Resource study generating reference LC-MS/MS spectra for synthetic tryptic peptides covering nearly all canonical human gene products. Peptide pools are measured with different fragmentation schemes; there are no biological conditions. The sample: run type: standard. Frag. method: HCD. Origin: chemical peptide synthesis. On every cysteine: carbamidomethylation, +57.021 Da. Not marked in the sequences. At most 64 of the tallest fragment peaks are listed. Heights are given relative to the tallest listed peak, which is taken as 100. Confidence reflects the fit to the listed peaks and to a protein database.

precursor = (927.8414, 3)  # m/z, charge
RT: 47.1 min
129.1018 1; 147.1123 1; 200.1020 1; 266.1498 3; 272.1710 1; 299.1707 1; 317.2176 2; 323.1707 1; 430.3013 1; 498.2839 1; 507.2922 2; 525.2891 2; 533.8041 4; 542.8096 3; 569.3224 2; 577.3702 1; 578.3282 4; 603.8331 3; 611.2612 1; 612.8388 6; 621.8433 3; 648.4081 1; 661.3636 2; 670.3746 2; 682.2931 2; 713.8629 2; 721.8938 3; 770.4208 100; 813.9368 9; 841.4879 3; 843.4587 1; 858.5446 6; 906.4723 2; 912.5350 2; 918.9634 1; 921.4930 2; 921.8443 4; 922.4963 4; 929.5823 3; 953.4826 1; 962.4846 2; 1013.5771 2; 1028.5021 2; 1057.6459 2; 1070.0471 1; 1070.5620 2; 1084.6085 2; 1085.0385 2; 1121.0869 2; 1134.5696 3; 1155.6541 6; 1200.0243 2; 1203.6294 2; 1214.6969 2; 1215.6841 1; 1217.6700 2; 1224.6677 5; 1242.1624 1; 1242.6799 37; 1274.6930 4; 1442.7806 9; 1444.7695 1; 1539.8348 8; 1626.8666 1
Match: QAVSSRLVATAASPPAGCQAPIAFLGLK
Confidence: 98%
PTMs: only the fixed ones | Calculated monoisotopic mass: 2780.5007 Da | Error: +0.6 ppm | Bonds covered: 19 of 27 | Observed mass: 2780.502 Da | Residues the ladder does not order: Q1-A2, S4-V8, P15-A16, P21-I22, G26-L27
Peak annotations: 147.1123 (y1); 317.2176 (y3); 430.3013 (y4); 577.3702 (y5); 648.4081 (y6); 858.5446 (y8); 929.5823 (y9); 1057.6459 (y10); 1217.6700 (y11); 1274.6930 (y12); 1442.7806 (y14); 721.8938 (y14++); 1539.8348 (y15); 770.4208 (y15++); 1626.8666 (y16); 813.9368 (y16++); 1242.1624 (y25++); 200.1020 (b2); 299.1707 (b3); 841.4879 (b8); 912.5350 (b9); 1013.5771 (b10); 507.2922 (b10++); 1084.6085 (b11); 542.8096 (b11++); 1155.6541 (b12); 578.3282 (b12++); 1242.6799 (b13); 621.8433 (b13++); 670.3746 (b14++); 962.4846 (b20++); 129.1018 (y1-H2O); 498.2839 (b10-H2O++); 533.8041 (b11-H2O++); 569.3224 (b12-H2O++); 1224.6677 (b13-H2O); 612.8388 (b13-H2O++); 661.3636 (b14-H2O++); 953.4826 (b20-H2O++); 921.8443 (precursor-H2O+++); 266.1498 (PPA internal); 323.1707 (PPAG internal); 611.2612 (PPAGCQ internal)